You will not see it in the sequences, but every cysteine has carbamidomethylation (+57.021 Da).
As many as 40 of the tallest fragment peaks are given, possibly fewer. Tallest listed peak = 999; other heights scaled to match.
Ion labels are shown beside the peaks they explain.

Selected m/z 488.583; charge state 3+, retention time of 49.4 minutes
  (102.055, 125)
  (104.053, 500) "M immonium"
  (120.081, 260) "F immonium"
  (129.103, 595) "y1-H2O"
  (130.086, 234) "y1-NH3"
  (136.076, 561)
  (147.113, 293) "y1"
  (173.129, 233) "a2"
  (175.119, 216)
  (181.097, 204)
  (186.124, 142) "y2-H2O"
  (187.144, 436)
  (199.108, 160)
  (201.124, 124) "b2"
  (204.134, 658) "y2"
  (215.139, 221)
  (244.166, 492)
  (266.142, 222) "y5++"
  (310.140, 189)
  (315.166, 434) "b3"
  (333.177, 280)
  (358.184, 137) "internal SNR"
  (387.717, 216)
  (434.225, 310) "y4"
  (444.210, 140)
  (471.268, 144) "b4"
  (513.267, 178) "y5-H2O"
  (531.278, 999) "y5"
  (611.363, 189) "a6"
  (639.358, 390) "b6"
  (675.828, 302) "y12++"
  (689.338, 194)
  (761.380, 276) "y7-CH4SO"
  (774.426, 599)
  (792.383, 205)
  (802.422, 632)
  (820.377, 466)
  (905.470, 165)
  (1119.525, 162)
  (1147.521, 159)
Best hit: ISNRPAFM(+15.99)PSE(+14.02)GK (confidence 55%); else LSNRPAFM(+15.99)PSE(+14.02)GK (confidence 20%)
Mass alone cannot separate the I and L versions.

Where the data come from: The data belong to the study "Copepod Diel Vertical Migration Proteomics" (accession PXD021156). Conditions of this sample: organism: Pleuromamma xiphias; material: whole body (single copepod); setting: open ocean, subtropical Atlantic, plankton tow. Digestion of the proteins employed trypsin. For these measurements the instrument was Q Exactive and fragmentation was done by HCD.